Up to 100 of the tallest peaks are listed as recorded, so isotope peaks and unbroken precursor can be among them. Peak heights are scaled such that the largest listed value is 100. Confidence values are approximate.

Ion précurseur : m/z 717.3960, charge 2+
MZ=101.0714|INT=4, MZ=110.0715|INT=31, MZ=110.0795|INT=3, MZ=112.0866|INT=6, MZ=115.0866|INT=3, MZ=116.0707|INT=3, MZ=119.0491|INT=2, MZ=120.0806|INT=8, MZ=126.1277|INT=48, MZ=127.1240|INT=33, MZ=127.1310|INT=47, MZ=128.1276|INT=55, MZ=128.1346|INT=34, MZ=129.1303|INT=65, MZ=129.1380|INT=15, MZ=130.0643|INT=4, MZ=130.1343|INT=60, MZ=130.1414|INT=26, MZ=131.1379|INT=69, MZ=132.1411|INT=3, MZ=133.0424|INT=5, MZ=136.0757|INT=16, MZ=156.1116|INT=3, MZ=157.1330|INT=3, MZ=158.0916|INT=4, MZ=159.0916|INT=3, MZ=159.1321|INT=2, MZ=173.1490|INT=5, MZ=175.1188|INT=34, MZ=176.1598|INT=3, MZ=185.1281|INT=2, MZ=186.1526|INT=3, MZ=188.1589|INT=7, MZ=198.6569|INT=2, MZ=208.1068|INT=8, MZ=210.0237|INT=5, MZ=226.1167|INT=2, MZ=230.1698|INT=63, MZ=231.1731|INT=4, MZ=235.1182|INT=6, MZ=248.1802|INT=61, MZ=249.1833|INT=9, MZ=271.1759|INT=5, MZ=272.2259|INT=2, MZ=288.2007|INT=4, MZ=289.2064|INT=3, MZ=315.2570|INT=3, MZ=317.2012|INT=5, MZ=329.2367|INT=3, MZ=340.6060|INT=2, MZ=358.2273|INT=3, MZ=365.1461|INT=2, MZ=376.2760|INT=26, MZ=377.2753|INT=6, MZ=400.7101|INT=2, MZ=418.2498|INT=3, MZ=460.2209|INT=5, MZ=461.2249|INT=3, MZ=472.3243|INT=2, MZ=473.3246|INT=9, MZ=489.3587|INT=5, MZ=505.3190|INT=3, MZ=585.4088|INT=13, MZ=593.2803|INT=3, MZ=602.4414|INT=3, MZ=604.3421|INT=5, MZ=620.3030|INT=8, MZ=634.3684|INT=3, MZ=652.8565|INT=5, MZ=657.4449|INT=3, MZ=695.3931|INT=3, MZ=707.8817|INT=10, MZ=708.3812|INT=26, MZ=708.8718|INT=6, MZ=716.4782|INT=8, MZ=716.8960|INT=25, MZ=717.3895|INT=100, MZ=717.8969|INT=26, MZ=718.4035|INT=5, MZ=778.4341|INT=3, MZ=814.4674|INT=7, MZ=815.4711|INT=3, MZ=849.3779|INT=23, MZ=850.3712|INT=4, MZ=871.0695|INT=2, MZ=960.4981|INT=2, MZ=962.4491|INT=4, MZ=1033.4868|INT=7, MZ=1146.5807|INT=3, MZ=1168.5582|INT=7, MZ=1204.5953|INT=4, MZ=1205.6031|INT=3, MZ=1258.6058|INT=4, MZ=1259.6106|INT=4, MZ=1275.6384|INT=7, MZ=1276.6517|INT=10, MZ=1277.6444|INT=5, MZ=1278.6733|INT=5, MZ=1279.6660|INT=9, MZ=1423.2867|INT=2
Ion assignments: 175.1188 y1, 288.2007 y2, 472.3243 y4, 585.4088 y5, 814.4674 y7, 317.2012 b1, 418.2498 b2, 620.3030 b4, 849.3779 b6, 962.4491 b7, 1033.4868 b8, 1146.5807 b9, 158.0916 y1-NH3, 271.1759 y2-NH3, 708.3812 p-H2O++, 708.8718 p-NH3++, 717.3895 p++, 112.0866 R-NH3 immonium, 230.1698 whole tag, 126.1277 tag reporter, 127.1240 tag reporter, 127.1310 tag reporter, 128.1276 tag reporter, 128.1346 tag reporter, 129.1303 tag reporter, 129.1380 tag reporter, 130.1343 tag reporter, 130.1414 tag reporter, 131.1379 tag reporter, 132.1411 tag reporter isotope, 231.1731 whole tag isotope, 717.8969 p++ isotope, 718.4035 p++ 2nd isotope, 815.4711 y7 isotope
Interpretation: [TMT6plex]-STSDNDIALLR, firm
Mods: a TMT 6/10/11-plex tag on the N-terminus
Chemical formula: C57[13C]4H105N16[15N]O22
Precursor error: +3.5 ppm
Explained intensity: 66%
Cleavages seen: 8 of 10
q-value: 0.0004
Protein: Vitamin K-dependent protein C (PROC, P00745)
Protein positions: 293-303
Organism: Bos taurus
Order not fixed by the main ion series: S3-D4, N5-D6

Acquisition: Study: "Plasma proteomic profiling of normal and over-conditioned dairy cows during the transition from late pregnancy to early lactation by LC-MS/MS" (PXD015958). Species sampled: Bos taurus. Conditions of this sample: strain: Holstein; material: blood plasma. Proteins were proteolysed with trypsin. Acquisition was done on Q Exactive Plus.